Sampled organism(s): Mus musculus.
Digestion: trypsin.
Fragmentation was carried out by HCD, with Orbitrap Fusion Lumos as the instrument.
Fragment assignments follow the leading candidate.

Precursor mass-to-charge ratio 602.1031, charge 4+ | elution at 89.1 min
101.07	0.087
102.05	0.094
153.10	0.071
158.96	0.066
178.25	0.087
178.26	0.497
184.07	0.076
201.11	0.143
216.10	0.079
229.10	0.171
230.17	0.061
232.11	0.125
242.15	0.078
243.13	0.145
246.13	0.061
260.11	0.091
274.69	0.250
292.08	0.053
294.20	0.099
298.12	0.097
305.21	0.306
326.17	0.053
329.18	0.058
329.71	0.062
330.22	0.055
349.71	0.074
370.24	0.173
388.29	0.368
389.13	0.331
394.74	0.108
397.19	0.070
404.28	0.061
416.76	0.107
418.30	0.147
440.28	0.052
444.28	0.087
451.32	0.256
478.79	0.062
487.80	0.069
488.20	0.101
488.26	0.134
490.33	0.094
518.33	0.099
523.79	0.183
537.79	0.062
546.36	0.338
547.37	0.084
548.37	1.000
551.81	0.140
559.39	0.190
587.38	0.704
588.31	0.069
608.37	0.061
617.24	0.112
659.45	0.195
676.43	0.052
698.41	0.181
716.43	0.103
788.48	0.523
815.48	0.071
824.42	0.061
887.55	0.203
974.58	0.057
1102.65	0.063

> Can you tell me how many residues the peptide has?
Its length is 16 residues.

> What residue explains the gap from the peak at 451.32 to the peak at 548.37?
The gap amounts to 97.05; the matching residue is proline (P) at residue mass 97.05.

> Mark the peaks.
101.07 is imm Q; 102.05 is imm E; 274.69 is y2^2; 305.21 is intact tag; 329.18 is int. SQL; 418.30 is b1; 451.32 is y1; 546.36 is b2; 548.37 is y2; 676.43 is y3; 788.48 is b4; 887.55 is b5; 974.58 is b6; 1102.65 is b7

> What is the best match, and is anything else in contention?
[TMTpro]-LQLEVSQLEGSLQQPK[TMTpro]
Chance of being right: 0.99
Runners-up: n/a

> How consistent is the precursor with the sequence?
The theoretical m/z is 602.1028, which gives an error of +0.4 ppm.

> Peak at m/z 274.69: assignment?
The signal at m/z 274.69 corresponds to y2^2, namely the last 2 residues (PK), charge 2+.

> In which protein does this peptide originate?
Nonsense-mediated mRNA decay factor SMG5 (Smg5, Q6ZPY2), residues 834 to 849.